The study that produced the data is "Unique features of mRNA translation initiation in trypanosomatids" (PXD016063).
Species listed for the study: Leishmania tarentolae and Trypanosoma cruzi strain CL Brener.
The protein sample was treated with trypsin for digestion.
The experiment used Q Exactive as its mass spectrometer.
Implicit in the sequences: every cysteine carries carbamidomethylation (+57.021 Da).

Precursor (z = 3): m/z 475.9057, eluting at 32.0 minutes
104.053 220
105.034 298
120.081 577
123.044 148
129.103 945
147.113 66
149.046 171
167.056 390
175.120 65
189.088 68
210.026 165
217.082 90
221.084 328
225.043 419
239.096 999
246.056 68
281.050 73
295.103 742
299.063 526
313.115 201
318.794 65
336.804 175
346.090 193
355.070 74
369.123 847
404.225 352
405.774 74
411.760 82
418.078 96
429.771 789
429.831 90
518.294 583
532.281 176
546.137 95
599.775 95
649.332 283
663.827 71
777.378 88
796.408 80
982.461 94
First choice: VKSEGEFMGDKAK
Estimated confidence: confident
Alternatives: none
PTMs: none | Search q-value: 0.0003 | Neutral mass: 1424.695 Da
Annotation: M immonium 104.05 | F immonium 120.08 | y(1)-H2O 129.10 | y(1) 147.11 | y(5) 518.29 | y(11)++ 599.78 | y(6) 649.33 | y(12)++ 663.83 | b(7) 777.38 | y(7) 796.41 | y(9) 982.46